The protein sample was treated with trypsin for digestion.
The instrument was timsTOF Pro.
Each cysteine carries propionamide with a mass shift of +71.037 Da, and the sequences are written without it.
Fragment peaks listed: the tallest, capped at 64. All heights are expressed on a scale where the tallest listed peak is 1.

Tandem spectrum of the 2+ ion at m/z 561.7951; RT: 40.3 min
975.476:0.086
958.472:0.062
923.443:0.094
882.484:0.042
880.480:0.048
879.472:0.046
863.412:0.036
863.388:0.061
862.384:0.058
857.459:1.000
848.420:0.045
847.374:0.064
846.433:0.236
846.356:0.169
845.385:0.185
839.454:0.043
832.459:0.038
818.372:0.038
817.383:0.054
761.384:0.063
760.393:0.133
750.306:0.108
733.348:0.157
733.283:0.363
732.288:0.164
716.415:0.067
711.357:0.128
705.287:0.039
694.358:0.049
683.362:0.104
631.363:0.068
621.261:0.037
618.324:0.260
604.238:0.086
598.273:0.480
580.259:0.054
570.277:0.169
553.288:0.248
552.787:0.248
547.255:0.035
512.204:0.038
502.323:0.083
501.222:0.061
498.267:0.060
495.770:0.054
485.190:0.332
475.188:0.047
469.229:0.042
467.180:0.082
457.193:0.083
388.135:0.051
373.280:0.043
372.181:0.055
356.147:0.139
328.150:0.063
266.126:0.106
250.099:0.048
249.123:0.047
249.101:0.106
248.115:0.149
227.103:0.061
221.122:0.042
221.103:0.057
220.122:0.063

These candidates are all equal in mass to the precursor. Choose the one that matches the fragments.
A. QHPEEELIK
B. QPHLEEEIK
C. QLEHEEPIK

A, which is QHPEEELIK.

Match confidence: firm, 99%
Fragment annotation: 857.459 (y7) | 598.273 (int PEEEL) | 733.283 (b6-NH3) | 485.190 (int PEEE) | 553.288 (precursor-H2O(2+)+i) | 552.787 (precursor-H2O(2+)) | 845.385 (b7-H2O) | 846.356 (b7-NH3) | 732.288 (b6-H2O) | 248.115 (b2-H2O) | 356.147 (int PEE) | 711.357 (int PEEELI) | 750.306 (b6) | 249.101 (b2-NH3) | 266.126 (b2) | 604.238 (b5-NH3) | 502.323 (y4) | 631.363 (y5) | 958.472 (b8-H2O) | 863.388 (b7) | 501.222 (int EEEL) | 227.103 (int PE) | 388.135 (int EEE) | 475.188 (b4-NH3) | 373.280 (y3) | 839.454 (y7-H2O) | 621.261 (b5)